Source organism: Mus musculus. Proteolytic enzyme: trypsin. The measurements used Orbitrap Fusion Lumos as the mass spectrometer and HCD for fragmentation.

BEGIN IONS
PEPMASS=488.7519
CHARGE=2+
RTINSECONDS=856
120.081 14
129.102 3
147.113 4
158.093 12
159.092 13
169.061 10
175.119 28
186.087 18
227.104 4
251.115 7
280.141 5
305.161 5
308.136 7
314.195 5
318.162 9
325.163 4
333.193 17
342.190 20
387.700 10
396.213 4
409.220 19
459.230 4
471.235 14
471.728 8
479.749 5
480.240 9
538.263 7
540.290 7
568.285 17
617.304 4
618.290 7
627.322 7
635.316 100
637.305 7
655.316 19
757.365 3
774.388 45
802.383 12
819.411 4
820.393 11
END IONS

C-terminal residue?
R (arginine).

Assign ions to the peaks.
175.119 -> y1 +R, 409.220 -> y3 +SF, 538.263 -> y4 +E, 635.316 -> y5 +P, 318.162 -> y5++, 396.213 -> y6++ +R, 186.087 -> b2 +GQ, 342.190 -> b3 +R, 568.285 -> b5 +PE, 655.316 -> b6 +S, 802.383 -> b7 +F, 305.161 -> y2-NH3, 617.304 -> y5-H2O, 618.290 -> y5-NH3, 774.388 -> y6-NH3, 387.700 -> y6-NH3++, 169.061 -> b2-NH3, 325.163 -> b3-NH3, 637.305 -> b6-H2O, 158.093 -> a2, 314.195 -> a3, 540.290 -> a5, 627.322 -> a6, 479.749 -> precursor-H2O++, 480.240 -> precursor-NH3++, 227.104 -> internal PE, 120.081 -> F immonium

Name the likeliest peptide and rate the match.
{"GQRPESFR": "99%"}

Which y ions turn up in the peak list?
y1, y3, y4, y5 and y6.

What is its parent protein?
Sigma intracellular receptor 2 (Tmem97, Q8VD00), residues 131 to 138.